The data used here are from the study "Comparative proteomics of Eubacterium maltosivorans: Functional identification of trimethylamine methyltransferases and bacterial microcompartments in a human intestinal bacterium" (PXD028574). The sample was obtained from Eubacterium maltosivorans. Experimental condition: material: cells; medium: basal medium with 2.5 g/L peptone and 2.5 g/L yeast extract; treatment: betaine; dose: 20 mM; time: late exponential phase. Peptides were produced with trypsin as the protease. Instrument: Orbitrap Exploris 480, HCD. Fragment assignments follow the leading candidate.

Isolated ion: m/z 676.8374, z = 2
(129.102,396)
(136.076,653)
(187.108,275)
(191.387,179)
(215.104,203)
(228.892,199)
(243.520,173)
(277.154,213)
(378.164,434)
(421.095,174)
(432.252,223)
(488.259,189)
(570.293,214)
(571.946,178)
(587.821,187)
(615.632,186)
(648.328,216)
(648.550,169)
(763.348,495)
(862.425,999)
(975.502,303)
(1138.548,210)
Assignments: 129.10 [y(1)-H2O] | 136.08 [imm. Y] | 187.11 [a(2)] | 215.10 [b(2)] | 277.15 [internal YI] | 378.16 [b(3)] | 432.25 [y(3)] | 488.26 [y(8) 2+] | 648.33 [y(5)] | 763.35 [y(6)] | 862.43 [y(7)] | 975.50 [y(8)]
Top candidate: DVYIVDTDERK
Estimated confidence: 99%
Formula: C58H93N15O22
Theoretical neutral mass: 1351.6620 Da
Backbone bonds with an ion: 6 of 10
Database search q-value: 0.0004
Order taken from the database: D1-V2, T7-D8, E9-K11